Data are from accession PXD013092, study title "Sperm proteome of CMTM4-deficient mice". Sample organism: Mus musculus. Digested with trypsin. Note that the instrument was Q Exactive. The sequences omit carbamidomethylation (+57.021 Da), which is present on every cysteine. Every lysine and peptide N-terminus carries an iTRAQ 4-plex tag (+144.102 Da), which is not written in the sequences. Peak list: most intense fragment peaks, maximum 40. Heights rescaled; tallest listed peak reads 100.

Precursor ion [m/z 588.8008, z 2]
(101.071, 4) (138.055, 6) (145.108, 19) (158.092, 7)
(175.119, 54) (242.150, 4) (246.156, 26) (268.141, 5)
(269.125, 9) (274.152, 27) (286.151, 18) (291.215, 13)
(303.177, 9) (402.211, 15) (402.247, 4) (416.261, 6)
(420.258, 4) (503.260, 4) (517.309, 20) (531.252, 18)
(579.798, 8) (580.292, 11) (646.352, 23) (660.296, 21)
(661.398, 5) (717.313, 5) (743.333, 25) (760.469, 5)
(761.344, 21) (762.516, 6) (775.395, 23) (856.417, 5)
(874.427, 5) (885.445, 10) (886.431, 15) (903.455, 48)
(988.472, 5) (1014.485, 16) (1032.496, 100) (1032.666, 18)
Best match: EQEETIQR, 0.99
Formula: C45[13C]3H81N14[15N]O19
Mass error: -2.9 ppm
Intensity explained: 69%
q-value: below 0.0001
Order not shown by the fragments: none
Assigned peaks: imm. Q 101.07 | cleaved tag 145.11 | y1-NH3+ 158.09 | y1+ 175.12 | internal IQ 242.15 | a1+ 246.16 | b1+ 274.15 | y2-NH3+ 286.15 | y2+ 303.18 | b2+ 402.21 | y3+ 416.26 | a3+ 503.26 | y4+ 517.31 | b3+ 531.25 | parent-H2O++ 579.80 | parent-NH3++ 580.29 | y5+ 646.35 | b4+ 660.30 | b5-H2O+ 743.33 | b5+ 761.34 | y6+ 775.40 | b6-H2O+ 856.42 | b6+ 874.43 | y7-H2O+ 885.45 | y7-NH3+ 886.43 | y7+ 903.46